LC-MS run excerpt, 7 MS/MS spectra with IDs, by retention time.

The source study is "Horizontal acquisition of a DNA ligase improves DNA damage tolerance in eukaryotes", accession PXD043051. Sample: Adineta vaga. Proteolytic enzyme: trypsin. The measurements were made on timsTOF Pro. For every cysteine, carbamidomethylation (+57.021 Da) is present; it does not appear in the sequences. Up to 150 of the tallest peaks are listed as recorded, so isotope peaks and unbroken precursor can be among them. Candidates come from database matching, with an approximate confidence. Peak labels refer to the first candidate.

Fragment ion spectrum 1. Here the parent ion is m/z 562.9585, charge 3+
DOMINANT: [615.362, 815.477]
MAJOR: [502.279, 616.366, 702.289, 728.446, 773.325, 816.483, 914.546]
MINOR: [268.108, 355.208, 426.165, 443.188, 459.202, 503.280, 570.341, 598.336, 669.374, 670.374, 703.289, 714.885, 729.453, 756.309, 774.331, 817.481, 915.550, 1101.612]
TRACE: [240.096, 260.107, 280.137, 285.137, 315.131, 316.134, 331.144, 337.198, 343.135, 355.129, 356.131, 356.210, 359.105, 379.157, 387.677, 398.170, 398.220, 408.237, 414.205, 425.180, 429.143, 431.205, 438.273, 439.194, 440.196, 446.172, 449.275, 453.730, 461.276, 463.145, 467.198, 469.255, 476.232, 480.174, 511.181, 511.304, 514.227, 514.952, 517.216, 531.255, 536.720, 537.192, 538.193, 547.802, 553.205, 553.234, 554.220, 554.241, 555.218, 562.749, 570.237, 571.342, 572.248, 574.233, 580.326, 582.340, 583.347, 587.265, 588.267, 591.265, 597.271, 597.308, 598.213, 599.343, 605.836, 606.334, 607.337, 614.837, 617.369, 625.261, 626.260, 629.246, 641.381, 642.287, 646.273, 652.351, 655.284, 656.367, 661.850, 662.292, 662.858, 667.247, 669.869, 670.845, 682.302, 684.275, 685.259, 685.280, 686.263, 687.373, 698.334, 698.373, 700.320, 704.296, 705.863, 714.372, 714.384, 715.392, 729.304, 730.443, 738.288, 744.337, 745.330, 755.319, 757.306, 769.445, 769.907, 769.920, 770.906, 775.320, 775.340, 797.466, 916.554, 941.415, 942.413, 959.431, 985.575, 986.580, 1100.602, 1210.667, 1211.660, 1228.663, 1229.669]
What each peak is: b_2 260.107 | int FH 285.137 | int QDA 315.131 | b_3 331.144 | y_3-H2O 337.198 | y_3 355.208 | y_3 isotope 356.210 | int IFH 398.220 | y_7++ 408.237 | a_4 431.205 | int AQQD 443.188 | b_4 459.202 | int SLIF 461.276 | int IFHA 469.255 | y_4 502.279 | y_4 isotope 503.280 | int LIFH 511.304 | b_5-NH3 570.237 | b_5 587.265 | b_5 isotope 588.267 | y_5-NH3 598.336 | y_5-NH3 isotope 599.343 | y_11-H2O++ 605.836 | y_11-H2O++ isotope 606.334 | y_11++ 614.837 | y_5 615.362 | y_5 isotope 616.366 | y_5 2nd isotope 617.369 | b_6-H2O 684.275 | b_6-NH3 685.259 | b_6-H2O isotope 685.280 | b_6-NH3 isotope 686.263 | b_6 702.289 | b_6 isotope 703.289 | b_6 2nd isotope 704.296 | y_13-NH3++ 705.863 | y_13++ 714.384 | y_6 728.446 | y_6 isotope 729.453 | a_7 745.330 | b_7-H2O 755.319 | b_7-NH3 756.309 | b_7-NH3 isotope 757.306 | y_14-NH3++ 769.907 | b_7 773.325 | b_7 isotope 774.331 | b_7 2nd isotope 775.340 | y_7-H2O 797.466 | y_7 815.477 | y_7 isotope 816.483 | y_7 2nd isotope 817.481 | y_8 914.546 | y_8 isotope 915.550 | y_8 2nd isotope 916.554 | b_9-H2O 941.415 | b_9-H2O isotope 942.413 | b_9 959.431 | y_9 985.575 | y_9 isotope 986.580 | y_10 1100.602 | y_11-H2O 1210.667 | y_11 1228.663 | y_11 isotope 1229.669
Putative IDs:
1) MQAQQDAVSLIFHAK | 0.99
PTMs: none
Calculated monoisotopic mass: 1685.8559 Da
Residues the ladder does not order: M1-Q2, H13-K15

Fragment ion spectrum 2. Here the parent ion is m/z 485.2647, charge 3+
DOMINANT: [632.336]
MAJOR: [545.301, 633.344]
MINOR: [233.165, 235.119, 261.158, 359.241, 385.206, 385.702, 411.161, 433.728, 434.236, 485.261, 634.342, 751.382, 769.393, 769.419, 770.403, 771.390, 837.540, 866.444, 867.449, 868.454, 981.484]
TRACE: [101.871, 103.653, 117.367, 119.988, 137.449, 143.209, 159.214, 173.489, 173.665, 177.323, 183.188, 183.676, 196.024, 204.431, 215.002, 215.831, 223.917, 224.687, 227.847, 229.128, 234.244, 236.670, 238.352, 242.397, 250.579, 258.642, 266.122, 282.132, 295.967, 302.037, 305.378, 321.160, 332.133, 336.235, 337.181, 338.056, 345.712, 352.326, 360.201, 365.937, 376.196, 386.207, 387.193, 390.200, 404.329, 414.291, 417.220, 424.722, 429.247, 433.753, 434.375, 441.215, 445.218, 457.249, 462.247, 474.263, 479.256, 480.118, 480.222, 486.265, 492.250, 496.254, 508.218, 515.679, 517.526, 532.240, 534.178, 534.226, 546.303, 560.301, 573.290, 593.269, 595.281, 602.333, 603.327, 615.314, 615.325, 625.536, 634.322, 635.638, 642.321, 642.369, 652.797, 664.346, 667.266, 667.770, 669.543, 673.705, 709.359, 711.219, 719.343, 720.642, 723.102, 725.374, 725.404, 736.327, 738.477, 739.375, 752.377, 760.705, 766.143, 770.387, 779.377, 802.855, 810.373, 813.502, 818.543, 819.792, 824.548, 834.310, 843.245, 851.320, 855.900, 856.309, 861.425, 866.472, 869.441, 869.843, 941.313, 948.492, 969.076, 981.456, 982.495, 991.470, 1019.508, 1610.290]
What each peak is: y_2-NH3 229.128 | a_2 233.165 | int PH 235.119 | b_2 261.158 | y_3 359.241 | y_7-H2O++ 376.196 | y_7++ 385.206 | int HSAD 411.161 | y_8-H2O++ 424.722 | y_8++ 433.728 | y_4-NH3 457.249 | y_4 474.263 | parent-H2O+++ 479.256 | parent+++ 485.261 | int PHSAD 508.218 | y_5 545.301 | y_5 isotope 546.303 | y_6-NH3 615.314 | y_6 632.336 | y_6 isotope 633.344 | y_6 2nd isotope 634.342 | y_7-H2O 751.382 | y_7 769.393 | y_7 isotope 770.403 | y_8 866.444 | y_9 981.484 | y_9 isotope 982.495
Putative IDs:
1) FLVLDPHSADLAR | 0.99
PTMs: none
Calculated monoisotopic mass: 1452.7725 Da
Residues the ladder does not order: F1-L2, V3-L4, L11-R13

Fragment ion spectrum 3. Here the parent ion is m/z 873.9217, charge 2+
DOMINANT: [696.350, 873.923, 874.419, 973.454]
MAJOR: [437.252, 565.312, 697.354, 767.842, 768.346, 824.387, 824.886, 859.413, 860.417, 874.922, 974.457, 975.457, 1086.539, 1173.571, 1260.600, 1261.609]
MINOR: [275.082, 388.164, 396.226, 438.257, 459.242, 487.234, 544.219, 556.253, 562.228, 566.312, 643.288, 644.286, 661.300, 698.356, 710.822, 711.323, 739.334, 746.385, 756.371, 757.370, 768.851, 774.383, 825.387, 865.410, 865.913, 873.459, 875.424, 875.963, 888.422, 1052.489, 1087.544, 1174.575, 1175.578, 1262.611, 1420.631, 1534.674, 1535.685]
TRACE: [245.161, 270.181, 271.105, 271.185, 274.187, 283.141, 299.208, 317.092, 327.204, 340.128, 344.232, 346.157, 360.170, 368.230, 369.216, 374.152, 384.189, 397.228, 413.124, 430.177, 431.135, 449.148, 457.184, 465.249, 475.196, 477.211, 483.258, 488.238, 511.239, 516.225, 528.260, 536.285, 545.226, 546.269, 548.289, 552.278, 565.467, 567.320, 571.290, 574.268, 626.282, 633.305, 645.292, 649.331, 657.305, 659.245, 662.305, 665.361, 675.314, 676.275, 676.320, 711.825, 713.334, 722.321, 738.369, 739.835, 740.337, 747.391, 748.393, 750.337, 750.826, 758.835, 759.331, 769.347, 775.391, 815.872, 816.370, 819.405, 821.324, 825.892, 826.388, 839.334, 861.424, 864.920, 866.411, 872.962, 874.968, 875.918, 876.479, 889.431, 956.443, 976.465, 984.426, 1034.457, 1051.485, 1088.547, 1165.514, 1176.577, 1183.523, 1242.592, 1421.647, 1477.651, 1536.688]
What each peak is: b_3 270.181 | y_2 274.187 | int GGC 275.082 | a_4 299.208 | b_4 327.204 | int LGGC 388.164 | y_3 437.252 | y_3 isotope 438.257 | b_5 487.234 | b_5 isotope 488.238 | a_6 546.269 | y_4-NH3 548.289 | b_6-H2O 556.253 | y_4 565.312 | y_4 isotope 566.312 | y_4 2nd isotope 567.320 | b_6 574.268 | a_7 633.305 | b_7-H2O 643.288 | b_7-H2O isotope 644.286 | b_7-H2O 2nd isotope 645.292 | b_7 661.300 | b_7 isotope 662.305 | y_5 696.350 | y_5 isotope 697.354 | y_5 2nd isotope 698.356 | y_11++ 710.822 | y_11++ isotope 711.323 | y_11++ 2nd isotope 711.825 | y_12++ 739.334 | y_12++ isotope 739.835 | y_12++ 2nd isotope 740.337 | a_8 746.385 | a_8 isotope 747.391 | a_8 2nd isotope 748.393 | b_8-H2O 756.371 | b_8-H2O isotope 757.370 | y_13-H2O++ 758.835 | y_13-NH3++ 759.331 | y_13++ 767.842 | y_13++ isotope 768.346 | y_13++ 2nd isotope 768.851 | y_13++ 3rd isotope 769.347 | b_8 774.383 | b_8 isotope 775.391 | y_14-NH3++ 815.872 | y_14-NH3++ isotope 816.370 | y_14++ 824.387 | y_14++ isotope 824.886 | y_14++ 2nd isotope 825.387 | y_14++ 3rd isotope 825.892 | y_6 859.413 | y_6 isotope 860.417 | y_6 2nd isotope 861.424 | parent-H2O++ 864.920 | parent-NH3++ 865.410 | parent-NH3++ isotope 865.913 | parent-NH3++ 2nd isotope 866.411 | parent++ 873.923 | parent++ isotope 874.419 | parent++ 2nd isotope 874.922 | parent++ 3rd isotope 875.424 | b_9 888.422 | b_9 isotope 889.431 | y_7-NH3 956.443 | y_7 973.454 | y_7 isotope 974.457 | y_7 2nd isotope 975.457 | y_7 3rd isotope 976.465 | b_10-NH3 1034.457 | b_10 1051.485 | y_8 1086.539 | y_8 isotope 1087.544 | y_8 2nd isotope 1088.547 | b_11-NH3 1165.514 | y_9 1173.571 | y_9 isotope 1174.575 | y_9 2nd isotope 1175.578 | y_9 3rd isotope 1176.577 | y_10-H2O 1242.592 | y_10 1260.600 | y_10 isotope 1261.609 | y_10 2nd isotope 1262.611 | y_11 1420.631 | y_12 1477.651 | y_13 1534.674 | y_13 isotope 1535.685 | y_13 2nd isotope 1536.688
Putative IDs:
1) VLGGCSSINYMQYVR | 0.99
PTMs: only the fixed ones
Calculated monoisotopic mass: 1745.8229 Da
Residues the ladder does not order: V14-R15

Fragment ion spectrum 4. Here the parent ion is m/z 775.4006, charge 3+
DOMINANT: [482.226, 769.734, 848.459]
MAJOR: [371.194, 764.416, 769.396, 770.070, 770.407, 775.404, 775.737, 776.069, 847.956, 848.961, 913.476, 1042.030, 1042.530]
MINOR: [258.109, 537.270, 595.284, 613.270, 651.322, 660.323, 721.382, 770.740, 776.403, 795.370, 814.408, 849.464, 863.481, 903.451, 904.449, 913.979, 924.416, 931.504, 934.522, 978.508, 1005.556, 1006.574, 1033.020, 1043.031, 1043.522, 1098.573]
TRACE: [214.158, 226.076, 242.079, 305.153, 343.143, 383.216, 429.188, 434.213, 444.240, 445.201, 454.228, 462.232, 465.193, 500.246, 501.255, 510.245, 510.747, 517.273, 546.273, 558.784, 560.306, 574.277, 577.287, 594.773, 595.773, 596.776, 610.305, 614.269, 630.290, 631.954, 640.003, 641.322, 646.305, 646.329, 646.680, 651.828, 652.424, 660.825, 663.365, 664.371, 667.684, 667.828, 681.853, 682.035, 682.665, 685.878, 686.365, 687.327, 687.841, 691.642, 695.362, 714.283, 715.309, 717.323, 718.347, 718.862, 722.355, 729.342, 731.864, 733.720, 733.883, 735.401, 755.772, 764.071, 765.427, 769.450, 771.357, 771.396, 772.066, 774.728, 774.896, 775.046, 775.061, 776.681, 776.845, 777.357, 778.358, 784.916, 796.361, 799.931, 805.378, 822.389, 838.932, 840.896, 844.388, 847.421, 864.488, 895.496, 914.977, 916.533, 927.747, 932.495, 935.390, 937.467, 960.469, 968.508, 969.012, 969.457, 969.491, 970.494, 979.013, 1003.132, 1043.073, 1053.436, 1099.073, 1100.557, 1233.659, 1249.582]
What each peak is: a_2 214.158 | int EQ 258.109 | b_3 371.194 | b_4-NH3 482.226 | b_10-H2O++ 537.270 | b_10++ 546.273 | b_11-H2O++ 594.773 | b_5-NH3 613.270 | b_5-NH3 isotope 614.269 | b_5 630.290 | y_6-NH3 646.329 | b_12-H2O++ 651.322 | b_12-H2O++ isotope 651.828 | b_12++ 660.323 | b_12++ isotope 660.825 | y_6 663.365 | y_6 isotope 664.371 | y_13++ 685.878 | b_13-NH3++ 687.327 | y_14++ 721.382 | b_14-H2O++ 722.355 | y_7 764.416 | parent-H2O+++ 769.396 | parent-NH3+++ 769.734 | parent-NH3+++ isotope 770.070 | parent-NH3+++ 2nd isotope 770.407 | parent-NH3+++ 3rd isotope 770.740 | parent+++ 775.404 | parent+++ isotope 775.737 | parent+++ 2nd isotope 776.069 | parent+++ 3rd isotope 776.403 | y_17++ 847.956 | y_17++ isotope 848.459 | y_17++ 2nd isotope 848.961 | y_17++ 3rd isotope 849.464 | y_8 863.481 | y_8 isotope 864.488 | y_18++ 913.476 | y_18++ isotope 913.979 | y_9 934.522 | y_19-H2O++ 968.508 | y_19-H2O++ isotope 969.012 | y_10 1005.556 | y_20-H2O++ 1033.020 | y_20++ 1042.030 | y_20++ isotope 1042.530 | y_20++ 2nd isotope 1043.031 | y_21++ 1098.573 | y_21++ isotope 1099.073 | y_12 1233.659
Putative IDs:
1) QLEQMPGVAHDLAAVTSNTLTK | 0.99
PTMs: none
Calculated monoisotopic mass: 2323.1842 Da
Residues the ladder does not order: P6-V8, D11-L12, S17-K22

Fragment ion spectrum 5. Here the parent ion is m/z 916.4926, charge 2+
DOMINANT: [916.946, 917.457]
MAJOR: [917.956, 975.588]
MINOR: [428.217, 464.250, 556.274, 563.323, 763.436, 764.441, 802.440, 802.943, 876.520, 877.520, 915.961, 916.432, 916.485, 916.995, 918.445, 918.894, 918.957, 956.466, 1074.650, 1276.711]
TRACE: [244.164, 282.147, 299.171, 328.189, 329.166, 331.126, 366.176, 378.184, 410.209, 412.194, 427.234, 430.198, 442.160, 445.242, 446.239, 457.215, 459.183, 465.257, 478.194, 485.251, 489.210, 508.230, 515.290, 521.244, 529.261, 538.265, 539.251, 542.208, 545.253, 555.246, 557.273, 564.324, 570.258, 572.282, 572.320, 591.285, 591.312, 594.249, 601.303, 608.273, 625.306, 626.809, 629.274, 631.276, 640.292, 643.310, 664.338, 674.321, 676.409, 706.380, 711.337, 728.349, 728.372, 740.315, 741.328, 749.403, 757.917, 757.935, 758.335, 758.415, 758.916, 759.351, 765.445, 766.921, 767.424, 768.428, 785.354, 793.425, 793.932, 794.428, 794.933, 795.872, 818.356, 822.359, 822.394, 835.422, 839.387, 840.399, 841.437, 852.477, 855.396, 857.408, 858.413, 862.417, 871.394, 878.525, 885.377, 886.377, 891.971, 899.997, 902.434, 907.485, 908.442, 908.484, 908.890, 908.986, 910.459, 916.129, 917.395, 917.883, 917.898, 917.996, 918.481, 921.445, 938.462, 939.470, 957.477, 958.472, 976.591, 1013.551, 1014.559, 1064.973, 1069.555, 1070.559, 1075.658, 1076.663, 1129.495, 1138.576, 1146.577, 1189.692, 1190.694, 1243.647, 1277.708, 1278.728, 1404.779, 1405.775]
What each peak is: y_2 244.164 | b_3-H2O 282.147 | int VAQ 299.171 | int QSD 331.126 | b_4-H2O 410.209 | int VAQQ 427.234 | b_4 428.217 | int QSDV 430.198 | y_4-H2O 446.239 | int QQSD 459.183 | y_4 464.250 | y_4 isotope 465.257 | b_5-H2O 538.265 | b_5-NH3 539.251 | b_5 556.274 | b_5 isotope 557.273 | y_5 563.323 | y_5 isotope 564.324 | b_6-H2O 625.306 | b_6 643.310 | y_6 676.409 | b_7-H2O 740.315 | y_14-H2O++ 757.917 | b_7 758.335 | y_14-NH3++ 758.415 | y_14-NH3++ isotope 758.916 | y_7 763.436 | y_7 isotope 764.441 | y_7 2nd isotope 765.445 | y_14++ 766.921 | y_14++ isotope 767.424 | y_15-H2O++ 793.425 | y_15-NH3++ 793.932 | y_15-NH3++ isotope 794.428 | y_15-NH3++ 2nd isotope 794.933 | y_15++ 802.440 | y_15++ isotope 802.943 | b_8-H2O 839.387 | b_8 857.408 | b_8 isotope 858.413 | y_8 876.520 | y_8 isotope 877.520 | y_8 2nd isotope 878.525 | parent-H2O++ 907.485 | b_9-H2O 938.462 | b_9-H2O isotope 939.470 | b_9 956.466 | b_9 isotope 957.477 | b_9 2nd isotope 958.472 | y_9 975.588 | y_9 isotope 976.591 | b_10 1069.555 | b_10 isotope 1070.559 | y_10 1074.650 | y_10 isotope 1075.658 | y_10 2nd isotope 1076.663 | b_11-H2O 1138.576 | y_11 1189.692 | y_11 isotope 1190.694 | y_12 1276.711 | y_12 isotope 1277.708 | y_13 1404.779 | y_13 isotope 1405.775
Putative IDs:
1) EVAQQSDVVISIVGYPK | 0.99
PTMs: none
Calculated monoisotopic mass: 1830.9727 Da
Residues the ladder does not order: E1-V2, G14-Y15, P16-K17

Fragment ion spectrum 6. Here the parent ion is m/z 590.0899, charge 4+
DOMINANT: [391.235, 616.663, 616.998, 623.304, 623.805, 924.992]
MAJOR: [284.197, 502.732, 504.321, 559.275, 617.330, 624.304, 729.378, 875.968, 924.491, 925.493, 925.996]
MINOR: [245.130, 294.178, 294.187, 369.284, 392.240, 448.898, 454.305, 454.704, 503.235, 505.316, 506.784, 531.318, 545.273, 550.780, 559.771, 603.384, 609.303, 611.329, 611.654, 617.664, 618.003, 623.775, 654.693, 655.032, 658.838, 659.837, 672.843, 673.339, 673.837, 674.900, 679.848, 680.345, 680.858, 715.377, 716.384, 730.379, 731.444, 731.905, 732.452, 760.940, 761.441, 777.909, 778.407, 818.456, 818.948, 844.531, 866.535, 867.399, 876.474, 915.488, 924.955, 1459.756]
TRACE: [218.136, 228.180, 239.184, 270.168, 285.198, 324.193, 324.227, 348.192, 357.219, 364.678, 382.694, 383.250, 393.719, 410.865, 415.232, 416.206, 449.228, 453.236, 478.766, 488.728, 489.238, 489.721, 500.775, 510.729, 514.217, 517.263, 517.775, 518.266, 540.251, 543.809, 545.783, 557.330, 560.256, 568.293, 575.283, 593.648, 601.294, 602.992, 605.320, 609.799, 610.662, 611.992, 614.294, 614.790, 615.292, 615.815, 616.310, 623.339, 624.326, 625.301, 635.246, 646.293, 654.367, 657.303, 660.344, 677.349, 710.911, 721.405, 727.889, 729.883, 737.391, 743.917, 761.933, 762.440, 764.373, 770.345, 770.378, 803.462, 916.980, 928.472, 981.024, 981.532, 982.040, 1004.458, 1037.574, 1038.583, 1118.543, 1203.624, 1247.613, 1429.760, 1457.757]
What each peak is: b_3 284.197 | b_3 isotope 285.198 | y_2 294.178 | y_3 391.235 | y_3 isotope 392.240 | y_4 504.321 | y_5 603.384 | b_12-NH3++ 623.339 | y_17+++ 654.367 | y_11++ 674.900 | y_6 731.444 | y_6 isotope 732.452 | y_7 844.531 | y_17++ 981.024 | y_17++ isotope 981.532 | y_17++ 2nd isotope 982.040 | y_18++ 1037.574
Putative IDs:
1) LGILSLEDPARPNHLQVIPFK | 0.90
PTMs: none
Calculated monoisotopic mass: 2356.3267 Da
Residues the ladder does not order: L1-I3, S5-A10, R11-H14, F20-K21

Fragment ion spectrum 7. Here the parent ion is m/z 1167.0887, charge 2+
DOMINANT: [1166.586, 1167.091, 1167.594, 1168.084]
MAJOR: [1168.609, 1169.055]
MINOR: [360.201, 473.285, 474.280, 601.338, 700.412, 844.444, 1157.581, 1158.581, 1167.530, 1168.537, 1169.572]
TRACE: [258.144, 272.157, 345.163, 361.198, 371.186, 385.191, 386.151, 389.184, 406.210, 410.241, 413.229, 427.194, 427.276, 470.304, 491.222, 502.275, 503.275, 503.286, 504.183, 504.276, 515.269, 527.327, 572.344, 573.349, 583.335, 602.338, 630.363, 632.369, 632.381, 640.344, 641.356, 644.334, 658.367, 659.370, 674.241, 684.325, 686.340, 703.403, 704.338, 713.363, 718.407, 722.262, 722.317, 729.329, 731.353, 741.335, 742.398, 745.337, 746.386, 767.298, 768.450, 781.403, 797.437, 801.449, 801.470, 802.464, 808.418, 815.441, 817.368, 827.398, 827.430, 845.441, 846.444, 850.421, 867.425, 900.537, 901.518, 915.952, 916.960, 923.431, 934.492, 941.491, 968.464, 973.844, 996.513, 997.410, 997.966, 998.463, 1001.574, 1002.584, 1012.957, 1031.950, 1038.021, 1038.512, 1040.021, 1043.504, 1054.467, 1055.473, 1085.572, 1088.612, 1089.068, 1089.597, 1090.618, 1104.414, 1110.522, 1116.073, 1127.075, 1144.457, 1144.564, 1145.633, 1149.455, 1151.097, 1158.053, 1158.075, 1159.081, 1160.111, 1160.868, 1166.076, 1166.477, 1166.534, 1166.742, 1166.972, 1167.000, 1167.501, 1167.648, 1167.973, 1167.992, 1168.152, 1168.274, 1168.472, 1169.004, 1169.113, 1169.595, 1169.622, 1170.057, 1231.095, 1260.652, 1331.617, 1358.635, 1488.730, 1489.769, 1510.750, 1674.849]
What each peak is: b_3 258.144 | y_3 360.201 | b_4 389.184 | y_4 473.285 | a_5 474.280 | b_5 502.275 | a_6 573.349 | b_6-H2O 583.335 | b_6 601.338 | b_6 isotope 602.338 | a_7 630.363 | b_7-H2O 640.344 | b_7 658.367 | b_8 844.444 | b_8 isotope 845.441 | b_8 2nd isotope 846.444 | parent-NH3++ 1158.581 | parent-NH3++ isotope 1159.081 | parent++ 1167.091 | parent++ isotope 1167.594 | y_16 1489.769
Putative IDs:
1) TGVMLVGWGGNNGSTVTGATIANR | 0.90
PTMs: none
Calculated monoisotopic mass: 2332.1594 Da
Residues the ladder does not order: T1-V3, G9-T20, A22-R24